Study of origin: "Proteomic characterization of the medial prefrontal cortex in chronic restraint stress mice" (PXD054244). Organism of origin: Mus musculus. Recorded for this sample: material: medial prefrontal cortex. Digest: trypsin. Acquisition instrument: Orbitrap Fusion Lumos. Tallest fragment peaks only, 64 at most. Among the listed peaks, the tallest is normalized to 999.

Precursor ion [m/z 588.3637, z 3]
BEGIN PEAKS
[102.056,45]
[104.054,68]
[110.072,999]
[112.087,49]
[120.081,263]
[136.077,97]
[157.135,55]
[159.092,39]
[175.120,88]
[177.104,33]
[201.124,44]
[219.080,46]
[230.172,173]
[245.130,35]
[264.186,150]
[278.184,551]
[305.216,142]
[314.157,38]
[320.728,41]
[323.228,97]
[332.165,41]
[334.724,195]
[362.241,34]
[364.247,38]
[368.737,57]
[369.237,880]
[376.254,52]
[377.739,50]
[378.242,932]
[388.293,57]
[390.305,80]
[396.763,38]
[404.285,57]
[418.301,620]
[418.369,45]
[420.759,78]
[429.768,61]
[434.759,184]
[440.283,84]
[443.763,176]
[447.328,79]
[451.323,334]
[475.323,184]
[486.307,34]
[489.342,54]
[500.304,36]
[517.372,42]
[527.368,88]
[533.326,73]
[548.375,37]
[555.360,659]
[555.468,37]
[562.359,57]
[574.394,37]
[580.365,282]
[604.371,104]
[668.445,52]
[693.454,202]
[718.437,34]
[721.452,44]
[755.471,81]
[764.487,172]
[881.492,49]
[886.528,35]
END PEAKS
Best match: [TMTpro]-LHISMLALEK[TMTpro]
Reliability: 99%
Mods: a TMTpro tag on the N-terminus and a TMTpro tag on K10 | Calculated mass: 1762.0672 Da | Precursor mass error: +1.2 ppm | Matched intensity: 73% | Protein: WD repeat-containing protein 47 (Wdr47, Q8CGF6) | Location: 27-36
Assigned peaks: 451.323 = y1; 580.365 = y2; 693.454 = y3; 764.487 = y4; 418.301 = b1; 555.360 = b2; 278.184 = b2++; 668.445 = b3; 334.724 = b3++; 755.471 = b4; 378.242 = b4++; 443.763 = b5++; 500.304 = b6++; 562.359 = y2-H2O; 369.237 = b4-H2O++; 434.759 = b5-H2O++; 390.305 = a1; 527.368 = a2; 201.124 = internal IS; 219.080 = internal SM; 314.157 = internal ISM-H2O; 332.165 = internal ISM; 102.056 = E immonium; 104.054 = M immonium; 110.072 = H immonium; 305.216 = intact tag